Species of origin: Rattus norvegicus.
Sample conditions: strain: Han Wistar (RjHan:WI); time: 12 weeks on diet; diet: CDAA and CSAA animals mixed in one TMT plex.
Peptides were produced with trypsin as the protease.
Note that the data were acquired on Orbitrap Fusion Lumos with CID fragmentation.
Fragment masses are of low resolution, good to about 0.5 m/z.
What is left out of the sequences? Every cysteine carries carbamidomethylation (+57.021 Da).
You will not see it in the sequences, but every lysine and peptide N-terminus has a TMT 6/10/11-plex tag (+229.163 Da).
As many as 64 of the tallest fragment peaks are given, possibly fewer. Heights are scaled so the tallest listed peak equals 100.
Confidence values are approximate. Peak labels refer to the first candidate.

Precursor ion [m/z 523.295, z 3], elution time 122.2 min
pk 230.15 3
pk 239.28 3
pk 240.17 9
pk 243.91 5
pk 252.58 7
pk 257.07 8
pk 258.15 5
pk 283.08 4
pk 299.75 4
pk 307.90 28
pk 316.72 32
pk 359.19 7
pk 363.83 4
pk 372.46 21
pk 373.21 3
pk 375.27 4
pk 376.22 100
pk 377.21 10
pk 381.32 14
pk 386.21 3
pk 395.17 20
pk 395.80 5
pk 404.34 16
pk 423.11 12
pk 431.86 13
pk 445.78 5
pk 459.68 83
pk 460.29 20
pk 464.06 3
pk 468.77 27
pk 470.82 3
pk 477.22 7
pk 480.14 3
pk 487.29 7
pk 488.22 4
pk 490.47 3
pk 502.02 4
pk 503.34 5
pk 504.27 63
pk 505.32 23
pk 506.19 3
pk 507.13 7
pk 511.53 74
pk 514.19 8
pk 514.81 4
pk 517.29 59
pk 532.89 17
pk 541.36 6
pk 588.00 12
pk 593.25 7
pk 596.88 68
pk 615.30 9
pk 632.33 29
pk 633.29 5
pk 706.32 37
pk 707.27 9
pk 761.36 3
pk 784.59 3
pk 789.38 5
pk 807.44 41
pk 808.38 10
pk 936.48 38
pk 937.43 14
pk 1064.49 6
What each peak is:
376.22,y1 +K
504.27,y2 +Q
252.58,y2++
632.33,y3 +Q
316.72,y3++
761.36,y4 +E
381.32,y4++
431.86,y5++ +T
593.25,b3 +SFE
706.32,b4 +L
807.44,b5 +T
404.34,b5++
936.48,b6 +E
468.77,b6++
1064.49,b7 +Q
532.89,b7++
596.88,b8++ +Q
359.19,y1-NH3
487.29,y2-NH3
615.30,y3-NH3
789.38,b5-H2O
395.17,b5-H2O++
459.68,b6-H2O++
588.00,b8-H2O++
517.29,precursor-H2O+++
377.21,y1 isotope
505.32,y2 isotope
633.29,y3 isotope
707.27,b4 isotope
808.38,b5 isotope
937.43,b6 isotope
Sequence: SFELTEQQK (confidence 0.99)
Monoisotopic mass: 1566.8659 Da; Explained intensity: 73%; Bonds covered: 6 of 8; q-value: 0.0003; Protein match: Medium-chain specific acyl-CoA dehydrogenase, mitochondrial (Acadm, P08503); Protein positions: 38-46; Species: Rattus norvegicus; Precursor neutral mass: 1566.863 Da